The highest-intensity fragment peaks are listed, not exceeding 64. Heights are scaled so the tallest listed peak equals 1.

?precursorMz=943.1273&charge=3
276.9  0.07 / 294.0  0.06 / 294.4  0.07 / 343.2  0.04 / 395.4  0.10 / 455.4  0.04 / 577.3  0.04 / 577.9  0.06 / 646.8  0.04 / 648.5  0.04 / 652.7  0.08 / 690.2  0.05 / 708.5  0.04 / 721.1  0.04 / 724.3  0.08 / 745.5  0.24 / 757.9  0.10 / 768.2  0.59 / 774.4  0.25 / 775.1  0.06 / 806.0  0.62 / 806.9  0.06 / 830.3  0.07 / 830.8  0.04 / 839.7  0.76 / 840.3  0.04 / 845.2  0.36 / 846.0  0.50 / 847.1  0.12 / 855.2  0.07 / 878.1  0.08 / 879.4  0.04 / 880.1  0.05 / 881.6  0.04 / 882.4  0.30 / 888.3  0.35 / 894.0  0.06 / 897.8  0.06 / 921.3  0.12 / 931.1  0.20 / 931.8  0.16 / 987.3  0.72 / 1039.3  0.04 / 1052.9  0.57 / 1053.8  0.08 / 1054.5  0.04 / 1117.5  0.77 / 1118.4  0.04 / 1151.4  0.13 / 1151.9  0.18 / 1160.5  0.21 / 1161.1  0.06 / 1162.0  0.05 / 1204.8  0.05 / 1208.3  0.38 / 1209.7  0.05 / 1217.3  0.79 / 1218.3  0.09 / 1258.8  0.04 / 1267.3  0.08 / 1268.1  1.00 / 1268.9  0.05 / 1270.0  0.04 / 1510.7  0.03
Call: [TMTpro]-DGK[TMTpro]PFDDMDETLMESLTQF - 0.99
Mods: a TMTpro tag on the N-terminus and a TMTpro tag on K3; Chemical formula: C111[13C]14H193N23[15N]4O42S2; Precursor mass error: +0.4 ppm; Cleavage: one end was not made by the enzyme; Stretches of unproven order: G2-K3, P4-M8, D9-E10, T11-L12, Q18-F19
What each peak is: 294.0 -> y2; 395.4 -> y3; 455.4 -> b3++; 724.3 -> y6; 757.9 -> b8++; 855.2 -> y7; 880.1 -> b10++; 881.6 -> a3; 921.3 -> b11-H2O++; 987.3 -> b12++; 1052.9 -> b13++; 1117.5 -> b14++; 1151.4 -> b15-H2O++; 1160.5 -> b15++; 1204.8 -> y18++; 1208.3 -> b16-H2O++; 1217.3 -> b16++; 1258.8 -> b17-H2O++; 1268.1 -> b17++

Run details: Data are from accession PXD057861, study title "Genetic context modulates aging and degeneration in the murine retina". The sample originates from Mus musculus. The sample: material: retina; mixed conditions: nine mouse strains at 4, 12 and 18 months, both sexes, plus pooled carrier channel. Digest: trypsin. MS2 spectra: CID, acquired on Orbitrap Eclipse. The fragment scans are low resolution (about ±0.5 m/z).